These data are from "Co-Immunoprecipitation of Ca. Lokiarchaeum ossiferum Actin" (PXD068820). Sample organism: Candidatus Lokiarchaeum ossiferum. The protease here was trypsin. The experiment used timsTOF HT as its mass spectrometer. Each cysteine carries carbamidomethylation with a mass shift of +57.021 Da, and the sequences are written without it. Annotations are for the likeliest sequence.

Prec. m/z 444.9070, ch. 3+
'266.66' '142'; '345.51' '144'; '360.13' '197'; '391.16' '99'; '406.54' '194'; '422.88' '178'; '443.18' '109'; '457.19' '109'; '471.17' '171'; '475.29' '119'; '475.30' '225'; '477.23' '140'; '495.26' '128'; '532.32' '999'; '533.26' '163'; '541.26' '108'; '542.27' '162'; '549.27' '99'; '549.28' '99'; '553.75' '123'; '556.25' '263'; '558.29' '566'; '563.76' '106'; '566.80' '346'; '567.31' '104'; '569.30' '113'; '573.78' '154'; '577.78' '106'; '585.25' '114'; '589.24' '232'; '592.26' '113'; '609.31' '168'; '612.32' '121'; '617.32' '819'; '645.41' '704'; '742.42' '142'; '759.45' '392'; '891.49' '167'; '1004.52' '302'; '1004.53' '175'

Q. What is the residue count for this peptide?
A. It has 12 residues.

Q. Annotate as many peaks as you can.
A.
475.30 y4
532.32 y5 +G
266.66 y5(2+)
645.41 y6 +L
759.45 y7 +N
1004.53 y9 +NM
566.80 y10(2+) +Q
617.32 y11(2+) +T
742.42 y7-NH3
558.29 y10-NH3(2+)
556.25 b5-H2O

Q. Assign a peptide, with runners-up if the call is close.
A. VTQNMNLGATRK
Confidence: firm, 99%
Next best: none close

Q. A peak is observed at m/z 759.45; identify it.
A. m/z 759.45 = y7; the last 7 residues (NLGATRK), charge 1+.

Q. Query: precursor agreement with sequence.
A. m/z calculated: 444.9066. Resulting error: +0.9 ppm.

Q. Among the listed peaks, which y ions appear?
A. y4, y5, y6, y7, y9, y10 and y11.